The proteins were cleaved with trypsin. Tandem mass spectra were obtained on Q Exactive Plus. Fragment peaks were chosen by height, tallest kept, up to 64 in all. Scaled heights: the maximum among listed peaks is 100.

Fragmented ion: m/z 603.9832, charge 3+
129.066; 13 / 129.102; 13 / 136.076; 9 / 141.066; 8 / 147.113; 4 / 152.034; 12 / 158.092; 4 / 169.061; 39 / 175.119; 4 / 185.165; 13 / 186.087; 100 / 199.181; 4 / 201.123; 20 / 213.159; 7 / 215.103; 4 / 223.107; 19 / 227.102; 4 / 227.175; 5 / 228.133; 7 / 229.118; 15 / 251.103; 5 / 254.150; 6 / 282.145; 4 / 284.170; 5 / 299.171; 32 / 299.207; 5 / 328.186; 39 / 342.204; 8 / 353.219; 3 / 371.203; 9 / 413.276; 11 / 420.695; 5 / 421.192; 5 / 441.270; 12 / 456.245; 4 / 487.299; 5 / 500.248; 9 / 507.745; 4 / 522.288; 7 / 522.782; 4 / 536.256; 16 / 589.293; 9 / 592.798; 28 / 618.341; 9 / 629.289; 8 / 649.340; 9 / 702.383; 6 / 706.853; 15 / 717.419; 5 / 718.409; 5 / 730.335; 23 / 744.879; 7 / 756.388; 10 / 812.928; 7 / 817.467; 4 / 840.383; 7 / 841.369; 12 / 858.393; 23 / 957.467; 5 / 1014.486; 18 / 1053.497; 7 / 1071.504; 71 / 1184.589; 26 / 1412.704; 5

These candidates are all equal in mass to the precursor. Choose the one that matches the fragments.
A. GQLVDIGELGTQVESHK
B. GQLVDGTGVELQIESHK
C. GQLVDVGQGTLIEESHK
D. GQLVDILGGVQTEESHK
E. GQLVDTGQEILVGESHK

Answer: D (GQLVDILGGVQTEESHK). Ion matches (b and y): 13 for A, 11 for B, 12 for C, 21 for D and 11 for E.

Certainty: confident
Annotated peaks: y1 = 147.113 | y2 = 284.170 | y3 = 371.203 | y4 = 500.248 | y5 = 629.289 | y6 = 730.335 | y7 = 858.393 | y8 = 957.467 | y9 = 1014.486 | y9^2 = 507.745 | y10 = 1071.504 | y10^2 = 536.256 | y11 = 1184.589 | y11^2 = 592.798 | y12^2 = 649.340 | y13 = 1412.704 | y13^2 = 706.853 | y14^2 = 756.388 | y15^2 = 812.928 | b2 = 186.087 | b3 = 299.171 | y1-H2O = 129.102 | y7-H2O = 840.383 | y7-NH3 = 841.369 | y7-H2O^2 = 420.695 | y7-NH3^2 = 421.192 | y10-H2O = 1053.497 | b2-NH3 = 169.061 | b3-NH3 = 282.145 | a2 = 158.092 | internal LV-CO = 185.165 | internal IL-CO = 199.181 | internal DI-CO = 201.123 | internal LV = 213.159 | internal VD = 215.103 | internal IL = 227.175 | internal VQ = 228.133 | internal DI = 229.118 | internal LVD = 328.186 | internal DIL = 342.204 | internal LVDI = 441.270 | internal QLVD = 456.245